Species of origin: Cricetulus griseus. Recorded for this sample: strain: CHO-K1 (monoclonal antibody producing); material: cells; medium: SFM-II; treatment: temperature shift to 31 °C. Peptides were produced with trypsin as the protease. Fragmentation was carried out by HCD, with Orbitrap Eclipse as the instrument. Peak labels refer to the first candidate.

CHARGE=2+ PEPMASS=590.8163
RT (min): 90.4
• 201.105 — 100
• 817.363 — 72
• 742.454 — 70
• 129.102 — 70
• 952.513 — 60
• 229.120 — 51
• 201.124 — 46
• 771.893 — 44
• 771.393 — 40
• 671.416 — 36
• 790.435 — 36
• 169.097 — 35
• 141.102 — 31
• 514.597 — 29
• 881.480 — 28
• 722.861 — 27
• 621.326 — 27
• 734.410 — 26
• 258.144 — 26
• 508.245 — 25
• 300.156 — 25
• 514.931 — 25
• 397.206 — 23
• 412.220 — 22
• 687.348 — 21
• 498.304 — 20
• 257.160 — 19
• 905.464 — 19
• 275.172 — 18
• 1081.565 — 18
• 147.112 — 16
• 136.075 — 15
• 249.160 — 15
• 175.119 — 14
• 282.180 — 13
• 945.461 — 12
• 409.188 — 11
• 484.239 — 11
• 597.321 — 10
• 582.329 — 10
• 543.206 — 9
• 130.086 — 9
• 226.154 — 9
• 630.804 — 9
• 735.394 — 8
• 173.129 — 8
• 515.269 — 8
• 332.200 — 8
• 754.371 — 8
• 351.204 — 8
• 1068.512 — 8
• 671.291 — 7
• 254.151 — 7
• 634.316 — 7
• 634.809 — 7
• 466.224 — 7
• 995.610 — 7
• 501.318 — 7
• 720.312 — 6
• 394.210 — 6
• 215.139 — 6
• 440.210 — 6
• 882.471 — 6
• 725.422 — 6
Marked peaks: y1-H2O+ (129.102); y1-NH3+ (130.086); y1+ (147.112); a2+ (201.124); b2+ (229.120); y2-H2O+ (258.144); b3+ (300.156); int AFL (332.200); y4+ (508.245); y5+ (621.326); y6+ (734.410); y7+ (881.480); b8+ (905.464); y8+ (952.513); y9+ (1081.565)
Potential peptides: {"VEAFLLTMEK": 0.99}
Mods: none; Precursor mass error: -2.5 ppm; Bonds covered: 8 of 9; Neutral mass: 1179.618 Da; Order taken from the database: T7-M8